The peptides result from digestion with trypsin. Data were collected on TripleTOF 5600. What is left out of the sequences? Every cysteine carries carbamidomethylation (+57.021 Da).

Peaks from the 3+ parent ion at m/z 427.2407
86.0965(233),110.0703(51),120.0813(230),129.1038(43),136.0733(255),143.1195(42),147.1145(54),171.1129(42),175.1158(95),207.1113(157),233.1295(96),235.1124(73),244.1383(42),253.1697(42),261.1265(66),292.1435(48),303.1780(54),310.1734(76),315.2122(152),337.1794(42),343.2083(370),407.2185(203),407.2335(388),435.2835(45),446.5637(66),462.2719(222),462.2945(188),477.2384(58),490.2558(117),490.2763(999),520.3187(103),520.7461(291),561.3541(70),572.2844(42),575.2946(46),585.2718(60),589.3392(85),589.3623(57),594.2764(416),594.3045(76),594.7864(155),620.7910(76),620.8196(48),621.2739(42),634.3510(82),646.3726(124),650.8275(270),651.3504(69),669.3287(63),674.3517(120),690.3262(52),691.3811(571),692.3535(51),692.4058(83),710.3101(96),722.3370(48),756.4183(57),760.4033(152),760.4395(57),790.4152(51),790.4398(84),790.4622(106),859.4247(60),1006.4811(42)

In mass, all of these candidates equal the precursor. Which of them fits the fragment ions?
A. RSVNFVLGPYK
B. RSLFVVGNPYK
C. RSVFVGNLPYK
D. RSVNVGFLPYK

C, i.e. RSVFVGNLPYK. The counts of b and y ions that match are 5 for A, 4 for B, 13 for C and 7 for D.

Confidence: almost certain
Interpreted peaks:
m/z 490.2763: b4
m/z 691.3811: y6
m/z 407.2335: y3
m/z 343.2083: b3
m/z 136.0733: Imm-Y
m/z 86.0965: Imm-L/I
m/z 120.0813: Imm-F
m/z 315.2122: a3
m/z 760.4033: b7
m/z 646.3726: b6
m/z 674.3517: y6-NH3
m/z 520.3187: y4
m/z 589.3392: b5
m/z 790.4398: y7
m/z 634.3510: y5
m/z 310.1734: y2
m/z 147.1145: y1
m/z 244.1383: b2